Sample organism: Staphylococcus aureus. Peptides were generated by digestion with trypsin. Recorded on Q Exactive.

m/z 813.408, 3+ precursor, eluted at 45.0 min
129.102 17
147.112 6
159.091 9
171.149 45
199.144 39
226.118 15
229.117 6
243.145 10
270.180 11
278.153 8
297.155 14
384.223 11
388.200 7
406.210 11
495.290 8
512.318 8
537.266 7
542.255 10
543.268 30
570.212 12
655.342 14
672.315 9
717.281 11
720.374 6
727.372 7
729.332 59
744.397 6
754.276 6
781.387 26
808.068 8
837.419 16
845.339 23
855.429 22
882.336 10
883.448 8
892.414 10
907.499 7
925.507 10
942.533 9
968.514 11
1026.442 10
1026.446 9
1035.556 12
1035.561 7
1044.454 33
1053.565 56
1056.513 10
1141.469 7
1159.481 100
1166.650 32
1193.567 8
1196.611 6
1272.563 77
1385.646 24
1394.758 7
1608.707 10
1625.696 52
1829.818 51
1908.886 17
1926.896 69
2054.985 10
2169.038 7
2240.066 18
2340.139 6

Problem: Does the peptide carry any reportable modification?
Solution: Negative.

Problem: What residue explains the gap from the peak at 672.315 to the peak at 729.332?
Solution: The gap equals 57.017 and corresponds to glycine (G), which has a residue mass of 57.021.

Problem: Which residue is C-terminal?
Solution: It is lysine (K).

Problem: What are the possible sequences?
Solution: VVANKPASGTQIIDEWGEHQMK (prob. 0.99)

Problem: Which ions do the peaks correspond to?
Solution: 129.102 -> y(1)-H2O, 147.112 -> y(1), 159.091 -> imm. W, 171.149 -> a(2), 199.144 -> b(2), 229.117 -> internal ID, 243.145 -> internal NK, 270.180 -> b(3), 278.153 -> y(2), 384.223 -> b(4), 388.200 -> y(3)-H2O, 406.210 -> y(3), 495.290 -> b(5)-NH3, 512.318 -> b(5), 542.255 -> internal PASGTQ, 543.268 -> y(4), 672.315 -> y(5), 729.332 -> y(6), 907.499 -> b(10)-H2O, 925.507 -> b(10), 1026.446 -> y(8)-H2O, 1035.556 -> b(11)-H2O, 1044.454 -> y(8), 1053.565 -> b(11), 1141.469 -> y(9)-H2O, 1159.481 -> y(9), 1166.650 -> b(12), 1272.563 -> y(10), 1385.646 -> y(11), 1394.758 -> b(14), 1908.886 -> y(17)-H2O, 1926.896 -> y(17), 2054.985 -> y(18), 2169.038 -> y(19), 2240.066 -> y(20)

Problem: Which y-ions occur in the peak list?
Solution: y1, y2, y3, y4, y5, y6, y8, y9, y10, y11, y17, y18, y19 and y20.